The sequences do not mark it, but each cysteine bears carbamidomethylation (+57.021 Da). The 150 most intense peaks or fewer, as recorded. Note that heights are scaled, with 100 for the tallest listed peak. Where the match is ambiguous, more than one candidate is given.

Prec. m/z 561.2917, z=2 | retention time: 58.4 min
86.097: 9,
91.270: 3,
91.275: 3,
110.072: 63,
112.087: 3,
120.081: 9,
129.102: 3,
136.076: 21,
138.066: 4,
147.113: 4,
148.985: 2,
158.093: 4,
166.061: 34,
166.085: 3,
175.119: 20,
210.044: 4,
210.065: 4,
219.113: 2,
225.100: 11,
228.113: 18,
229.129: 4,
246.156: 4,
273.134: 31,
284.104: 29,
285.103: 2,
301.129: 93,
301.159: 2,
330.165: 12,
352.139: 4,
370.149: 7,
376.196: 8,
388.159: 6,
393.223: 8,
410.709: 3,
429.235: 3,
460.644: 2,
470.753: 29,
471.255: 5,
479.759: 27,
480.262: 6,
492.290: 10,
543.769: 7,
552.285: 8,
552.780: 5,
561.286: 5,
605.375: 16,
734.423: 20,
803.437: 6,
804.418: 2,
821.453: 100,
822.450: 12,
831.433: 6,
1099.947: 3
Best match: YHSEIVFAR
Assignment confidence: 99%
Mods: none
Chemical formula: C52H76N14O14
Precursor error: +2.1 ppm
Explained intensity: 80%
Backbone bonds with an ion: 8 of 8
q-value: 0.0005
Source protein: Sodium/potassium-transporting ATPase subunit alpha (eat-6, Q27461)
Species: Caenorhabditis elegans
Neutral mass: 1120.569 Da
Fragment assignments:
mz,ion
86.097,L/I immonium
110.072,H immonium
112.087,R-NH3 immonium
120.081,F immonium
136.076,Y immonium
158.093,y1-NH3
175.119,y1
219.113,int FA
225.100,int HS
229.129,y2-NH3
246.156,y2
273.134,a2
301.129,b2
330.165,int SEI
370.149,b3-H2O
376.196,y3-NH3
388.159,b3
393.223,y3
429.235,int SEIV
470.753,y8-H2O²⁺
471.255,y8-H2O²⁺ M+1
479.759,y8²⁺
480.262,y8²⁺ M+1
492.290,y4
552.285,p-H2O²⁺
561.286,p²⁺
605.375,y5
734.423,y6
803.437,y7-H2O
804.418,y7-NH3
821.453,y7
822.450,y7 M+1

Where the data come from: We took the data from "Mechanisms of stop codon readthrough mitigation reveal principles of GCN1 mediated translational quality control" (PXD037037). The study's record names Caenorhabditis elegans and Homo sapiens. Digestion enzyme: trypsin. The instrument was Q Exactive HF, and the fragmentation method was HCD.